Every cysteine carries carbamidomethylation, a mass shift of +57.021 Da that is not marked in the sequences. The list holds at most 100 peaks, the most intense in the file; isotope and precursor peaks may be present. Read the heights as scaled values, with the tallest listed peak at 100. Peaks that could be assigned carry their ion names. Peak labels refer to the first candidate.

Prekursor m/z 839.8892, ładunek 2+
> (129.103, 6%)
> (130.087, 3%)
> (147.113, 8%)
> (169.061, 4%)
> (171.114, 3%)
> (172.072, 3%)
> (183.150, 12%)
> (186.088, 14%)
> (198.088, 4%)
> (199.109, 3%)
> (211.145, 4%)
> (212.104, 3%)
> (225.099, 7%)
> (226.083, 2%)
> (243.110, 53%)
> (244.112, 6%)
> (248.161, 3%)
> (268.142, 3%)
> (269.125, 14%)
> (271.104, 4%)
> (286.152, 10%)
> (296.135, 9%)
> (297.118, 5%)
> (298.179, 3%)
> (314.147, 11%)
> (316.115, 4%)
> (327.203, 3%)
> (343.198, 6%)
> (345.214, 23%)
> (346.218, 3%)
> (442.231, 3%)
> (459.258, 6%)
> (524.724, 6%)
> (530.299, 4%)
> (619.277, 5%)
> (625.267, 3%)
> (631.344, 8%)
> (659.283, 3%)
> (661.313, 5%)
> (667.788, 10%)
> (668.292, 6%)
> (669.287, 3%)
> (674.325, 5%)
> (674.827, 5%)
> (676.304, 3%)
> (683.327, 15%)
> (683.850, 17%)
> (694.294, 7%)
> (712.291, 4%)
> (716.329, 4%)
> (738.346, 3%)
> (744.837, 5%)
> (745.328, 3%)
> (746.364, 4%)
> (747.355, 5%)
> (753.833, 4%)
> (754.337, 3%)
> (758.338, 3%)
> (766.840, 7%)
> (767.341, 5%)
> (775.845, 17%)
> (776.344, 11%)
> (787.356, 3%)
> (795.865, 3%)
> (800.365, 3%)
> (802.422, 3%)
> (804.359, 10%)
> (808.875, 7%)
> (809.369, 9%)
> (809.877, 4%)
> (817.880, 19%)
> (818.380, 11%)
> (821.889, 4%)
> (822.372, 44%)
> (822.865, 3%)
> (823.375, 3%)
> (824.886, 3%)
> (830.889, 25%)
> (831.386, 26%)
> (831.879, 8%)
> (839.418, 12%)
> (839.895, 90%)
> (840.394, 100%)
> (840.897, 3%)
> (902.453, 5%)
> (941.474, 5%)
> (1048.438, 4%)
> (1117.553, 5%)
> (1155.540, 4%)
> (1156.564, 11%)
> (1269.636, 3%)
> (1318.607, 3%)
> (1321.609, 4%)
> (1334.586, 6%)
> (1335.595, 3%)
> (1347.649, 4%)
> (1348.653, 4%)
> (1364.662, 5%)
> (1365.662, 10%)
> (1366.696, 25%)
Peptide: unknown
Neutral mass: 1677.764 Da

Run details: Taxonomy: Homo sapiens. Enzyme used for proteolysis: trypsin. The measurements used Q Exactive as the mass spectrometer and HCD for fragmentation.